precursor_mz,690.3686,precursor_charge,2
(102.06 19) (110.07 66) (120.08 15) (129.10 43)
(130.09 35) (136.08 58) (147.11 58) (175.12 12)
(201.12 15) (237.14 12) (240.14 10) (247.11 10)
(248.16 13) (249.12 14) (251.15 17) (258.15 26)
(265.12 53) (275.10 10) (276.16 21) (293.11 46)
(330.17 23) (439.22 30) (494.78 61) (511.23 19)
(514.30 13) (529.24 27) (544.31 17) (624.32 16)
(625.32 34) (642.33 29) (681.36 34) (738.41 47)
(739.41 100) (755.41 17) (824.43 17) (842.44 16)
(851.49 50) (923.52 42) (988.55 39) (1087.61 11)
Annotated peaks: y1 147.11, y2 276.16, y3 439.22, y5 625.32, y6 738.41, y7 851.49, y8 988.55, y8++ 494.78, y9 1087.61, y9++ 544.31, b2 293.11, b4 529.24, b5 642.33, b6 755.41, b7 842.44, y1-H2O 129.10, y1-NH3 130.09, y2-H2O 258.15, b2-H2O 275.10, b4-H2O 511.23, b5-H2O 624.32, b7-H2O 824.43, a1 102.06, a2 265.12, precursor-H2O++ 681.36, int. IS 201.12, int. VH 237.14, int. HL 251.15, imm(H) 110.07, imm(Y) 136.08
Best match: EYVHLISVYEK
Certainty: very strong
PTMs: none; Molecular formula: C65H98N14O19; Precursor neutral mass: 1378.723 Da; Order taken from the database: E1-Y2

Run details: The specimen is from Equus caballus. Conditions of this sample: material: airway mucus from bronchoalveolar lavage fluid; extract: Alcian Blue precipitated mucus pellet, FASP tryptic digest. Proteolytic enzyme: trypsin. MS/MS on Q Exactive HF, fragmentation by HCD.